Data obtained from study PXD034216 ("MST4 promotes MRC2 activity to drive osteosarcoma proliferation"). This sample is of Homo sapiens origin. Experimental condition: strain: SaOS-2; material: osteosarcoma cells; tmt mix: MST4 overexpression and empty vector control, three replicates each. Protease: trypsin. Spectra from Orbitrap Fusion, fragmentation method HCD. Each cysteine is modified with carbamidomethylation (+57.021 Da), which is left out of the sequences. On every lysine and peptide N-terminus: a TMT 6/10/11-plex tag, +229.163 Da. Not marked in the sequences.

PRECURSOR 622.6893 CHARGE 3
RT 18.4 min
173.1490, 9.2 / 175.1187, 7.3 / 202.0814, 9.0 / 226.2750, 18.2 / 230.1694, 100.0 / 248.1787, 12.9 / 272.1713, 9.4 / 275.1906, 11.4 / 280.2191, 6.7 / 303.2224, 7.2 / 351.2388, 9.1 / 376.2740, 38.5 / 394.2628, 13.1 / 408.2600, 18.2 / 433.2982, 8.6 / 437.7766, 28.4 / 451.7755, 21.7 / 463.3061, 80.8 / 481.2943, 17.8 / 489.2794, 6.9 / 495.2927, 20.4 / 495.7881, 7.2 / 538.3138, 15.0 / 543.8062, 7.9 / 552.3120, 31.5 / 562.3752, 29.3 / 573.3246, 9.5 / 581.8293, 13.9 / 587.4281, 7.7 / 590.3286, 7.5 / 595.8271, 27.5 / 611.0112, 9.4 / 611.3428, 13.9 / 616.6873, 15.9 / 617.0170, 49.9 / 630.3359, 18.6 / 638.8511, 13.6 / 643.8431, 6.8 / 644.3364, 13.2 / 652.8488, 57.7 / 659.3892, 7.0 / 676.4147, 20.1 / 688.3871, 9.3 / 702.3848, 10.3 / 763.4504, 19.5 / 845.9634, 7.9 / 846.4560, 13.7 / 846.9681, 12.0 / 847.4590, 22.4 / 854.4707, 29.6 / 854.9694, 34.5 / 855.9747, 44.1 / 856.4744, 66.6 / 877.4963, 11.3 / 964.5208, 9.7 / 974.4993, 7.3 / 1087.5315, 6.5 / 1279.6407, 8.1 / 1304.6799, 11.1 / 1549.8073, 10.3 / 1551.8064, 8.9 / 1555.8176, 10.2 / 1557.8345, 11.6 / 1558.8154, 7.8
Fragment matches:
mz,ion
376.2740,y1
463.3061,y2
562.3752,y3
676.4147,y4
763.4504,y5
877.4963,y6
964.5208,y7
1279.6407,y10
587.4281,b1
351.2388,b2(2+)
408.2600,b3(2+)
451.7755,b4(2+)
495.2927,b5(2+)
552.3120,b6(2+)
595.8271,b7(2+)
1304.6799,b8
652.8488,b8(2+)
702.3848,b9(2+)
659.3892,y4-NH3
543.8062,b6-NH3(2+)
643.8431,b8-H2O(2+)
644.3364,b8-NH3(2+)
616.6873,prec-H2O(3+)
617.0170,prec-NH3(3+)
202.0814,internal-NS
230.1694,tag ion
Leading candidate: KNNSSNSNVSK, probability 90%
Modifications: only the fixed ones
Molecular formula: C69[13C]12H139N20[15N]3O26
Calculated mass: 1865.0575 Da
Precursor error: -6.1 ppm
Share of listed intensity explained: 53%
Backbone bonds with an ion: 10 of 10
Protein match: Bromodomain-containing protein 4 (BRD4, O60885)
Taxon: Homo sapiens
Residues whose order the peaks leave open: none